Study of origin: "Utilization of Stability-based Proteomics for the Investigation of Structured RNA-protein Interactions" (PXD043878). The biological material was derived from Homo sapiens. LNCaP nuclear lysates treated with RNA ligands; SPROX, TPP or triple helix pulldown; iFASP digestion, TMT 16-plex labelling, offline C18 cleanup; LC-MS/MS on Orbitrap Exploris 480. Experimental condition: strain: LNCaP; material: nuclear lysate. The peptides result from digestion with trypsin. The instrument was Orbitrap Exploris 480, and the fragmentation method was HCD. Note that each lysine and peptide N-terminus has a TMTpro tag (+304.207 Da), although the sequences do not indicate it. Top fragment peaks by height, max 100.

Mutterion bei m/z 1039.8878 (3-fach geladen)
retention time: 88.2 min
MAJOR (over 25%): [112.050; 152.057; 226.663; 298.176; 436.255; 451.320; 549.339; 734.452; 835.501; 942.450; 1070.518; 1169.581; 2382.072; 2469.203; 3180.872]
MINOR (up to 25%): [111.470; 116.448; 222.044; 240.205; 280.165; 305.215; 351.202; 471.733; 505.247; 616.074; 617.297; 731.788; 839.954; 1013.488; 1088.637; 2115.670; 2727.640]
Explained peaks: 451.320 is y1, 734.452 is y3, 835.501 is y4, 1088.637 is y7, 436.255 is b1, 549.339 is b2, 942.450 is b5, 1013.488 is b6, 1070.518 is b7, 1169.581 is b8, 280.165 is internal PIS-18, 298.176 is internal PIS, 305.215 is cleaved tag
Likeliest peptide: MLYDDAGVPISAMFITPGVTPWK
ID confidence: 90%
Mods: only the fixed ones | Mass error: -5.1 ppm | Intensity explained: 57% | Bond coverage: 10 of 22 | Protein's organism: Homo sapiens